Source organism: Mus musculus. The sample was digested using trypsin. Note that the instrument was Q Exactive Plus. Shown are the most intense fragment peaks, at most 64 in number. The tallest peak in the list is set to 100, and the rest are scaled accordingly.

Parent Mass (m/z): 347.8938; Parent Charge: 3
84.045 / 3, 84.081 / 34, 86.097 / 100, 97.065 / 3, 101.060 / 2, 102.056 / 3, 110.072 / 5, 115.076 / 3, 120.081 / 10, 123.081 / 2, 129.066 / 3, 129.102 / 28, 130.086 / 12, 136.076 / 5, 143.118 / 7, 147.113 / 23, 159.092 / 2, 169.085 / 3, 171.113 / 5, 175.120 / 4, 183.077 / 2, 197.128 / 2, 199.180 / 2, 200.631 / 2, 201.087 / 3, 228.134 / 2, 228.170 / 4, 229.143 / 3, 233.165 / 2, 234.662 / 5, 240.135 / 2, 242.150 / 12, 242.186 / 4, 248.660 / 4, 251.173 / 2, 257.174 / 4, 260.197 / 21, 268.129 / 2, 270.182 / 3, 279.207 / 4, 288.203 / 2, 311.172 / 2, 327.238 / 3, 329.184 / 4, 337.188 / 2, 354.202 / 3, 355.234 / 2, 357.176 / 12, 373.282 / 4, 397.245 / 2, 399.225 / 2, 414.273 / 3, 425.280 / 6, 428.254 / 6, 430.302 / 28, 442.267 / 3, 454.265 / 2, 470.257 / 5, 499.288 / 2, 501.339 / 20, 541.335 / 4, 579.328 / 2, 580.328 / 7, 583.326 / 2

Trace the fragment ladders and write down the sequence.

The precursor m/z of 347.8938 at charge 3+ translates to a neutral mass of 1040.660 Da.

Start at 19.018 (water plus a proton) and follow the y series from the C-terminus:
y1 147.113: +128.095 = K
y2 260.197: +113.084 = L/I
y3 373.282: +113.085 = L/I
y4 430.302: +57.020 = G
y5 501.339: +71.037 = A
From the end of the y ladder to the whole peptide (MH+): 540.33 = a gap (residues unknown)

b series, read from the N-terminus, starting from a proton (1.007):
b2 228.170: +227.163 = a gap consistent with K + V
b4 428.254: +200.084 = a gap consistent with A + E
b5 541.335: +113.081 = L/I

Sequence with mass gaps: [227.163][200.084]LAGLLK. Read L as L or I.

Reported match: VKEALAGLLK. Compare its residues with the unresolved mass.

227.163 Da is VK, whose residues add up to 227.163.
200.084 Da is EA, whose residues add up to 200.080.
Total: 1040.659 Da calculated, 1040.660 Da from the precursor.

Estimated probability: 99%
Peak assignments: Imm-E-H2O at 84.045, Imm-K-NH3 at 84.081, Imm-L/I at 86.097, Imm-E at 102.056, internal AG at 129.066, y1-H2O at 129.102, y1-NH3 at 130.086, internal GL-CO at 143.118, y1 at 147.113, internal GL at 171.113, internal EA-H2O at 183.077, internal EA at 201.087, b2 at 228.170, internal LAG at 242.150, y2-H2O at 242.186, y5²⁺ at 251.173, y2 at 260.197, internal KEA-H2O at 311.172, internal KEA at 329.184, internal LAGL at 355.234, y3 at 373.282, b4 at 428.254, y4 at 430.302, internal KEAL at 442.267, y5 at 501.339, b5 at 541.335